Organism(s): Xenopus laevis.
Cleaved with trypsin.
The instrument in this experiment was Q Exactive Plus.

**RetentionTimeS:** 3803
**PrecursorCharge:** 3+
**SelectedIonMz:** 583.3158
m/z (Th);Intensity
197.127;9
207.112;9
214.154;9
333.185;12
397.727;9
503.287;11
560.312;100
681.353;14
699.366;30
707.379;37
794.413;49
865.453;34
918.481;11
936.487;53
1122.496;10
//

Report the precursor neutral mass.
Using (m/z − 1.00728) × 3, the mass is 1746.926 Da.

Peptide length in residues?
Residue count: 17.

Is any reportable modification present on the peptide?
None.

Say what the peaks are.
| m/z | ion |
|---|---|
| 333.185 | y3 +ASR |
| 503.287 | y5 +GL |
| 560.312 | y6 +G |
| 707.379 | y7 +F |
| 794.413 | y8 +S |
| 865.453 | y9 +A |
| 936.487 | y10 +A |
| 699.366 | b6 |
| 918.481 | y10-H2O |
| 681.353 | b6-H2O |
| 214.154 | a2 |

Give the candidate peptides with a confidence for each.
#1 QIEINTIAASFGGLASR [99%]